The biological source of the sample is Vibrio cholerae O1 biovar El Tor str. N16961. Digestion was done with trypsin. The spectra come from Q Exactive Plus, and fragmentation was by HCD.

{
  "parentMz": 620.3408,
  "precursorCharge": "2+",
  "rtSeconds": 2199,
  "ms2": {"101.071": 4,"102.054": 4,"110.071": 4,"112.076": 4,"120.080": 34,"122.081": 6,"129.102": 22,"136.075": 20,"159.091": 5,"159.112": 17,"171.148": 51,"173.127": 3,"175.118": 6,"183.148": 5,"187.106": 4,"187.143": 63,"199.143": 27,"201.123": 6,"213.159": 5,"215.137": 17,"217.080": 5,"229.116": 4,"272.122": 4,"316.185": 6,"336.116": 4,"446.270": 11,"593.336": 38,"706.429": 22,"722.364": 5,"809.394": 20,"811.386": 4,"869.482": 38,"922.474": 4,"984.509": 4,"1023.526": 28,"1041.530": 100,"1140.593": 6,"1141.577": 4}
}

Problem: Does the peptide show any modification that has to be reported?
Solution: No reportable modification.

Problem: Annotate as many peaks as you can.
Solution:
120.080: imm F
136.075: imm Y
171.148: a2
175.118: y1
187.143: internal LT-CO
199.143: b2
215.137: internal LT
272.122: internal VGD
336.116: internal GDY
446.270: y4
593.336: y5
869.482: y7
984.509: y8
1023.526: y9-H2O
1041.530: y9
1140.593: y10

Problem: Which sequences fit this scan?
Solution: VVGDYLFLTGR - near certain

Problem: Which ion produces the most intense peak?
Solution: Assignment for m/z 1041.530: y9, i.e. the last 9 residues (GDYLFLTGR), charge 1+.